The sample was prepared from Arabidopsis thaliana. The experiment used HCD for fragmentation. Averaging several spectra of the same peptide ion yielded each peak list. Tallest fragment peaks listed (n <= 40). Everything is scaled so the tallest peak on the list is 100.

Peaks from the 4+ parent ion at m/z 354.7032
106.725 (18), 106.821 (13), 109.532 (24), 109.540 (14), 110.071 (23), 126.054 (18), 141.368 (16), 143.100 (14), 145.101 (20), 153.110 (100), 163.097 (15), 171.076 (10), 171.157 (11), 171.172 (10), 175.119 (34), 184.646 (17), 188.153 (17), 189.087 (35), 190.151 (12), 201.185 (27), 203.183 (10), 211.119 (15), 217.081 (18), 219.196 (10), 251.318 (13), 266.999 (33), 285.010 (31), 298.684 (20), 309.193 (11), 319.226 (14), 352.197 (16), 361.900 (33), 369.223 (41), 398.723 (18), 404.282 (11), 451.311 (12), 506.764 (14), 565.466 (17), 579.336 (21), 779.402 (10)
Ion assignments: y1 +R = 175.119; y3 +PP = 369.223; y5(2+) +AR = 298.684; y7(2+) +AE = 398.723; y9(2+) +SE = 506.764; b1 +[iTRAQ8plex]-V = 404.282; y3-NH3 = 352.197; y5-NH3 = 579.336
Assignment: [iTRAQ8plex]-VSEAEARPPR [99%]
Formula: C53[13C]7H102N19[15N]O19
Theoretical neutral mass: 1414.7835 Da
Matched intensity: 21%
Backbone bonds with an ion: 5 of 9
Stretches of unproven order: S2-E3, A4-E5, A6-R7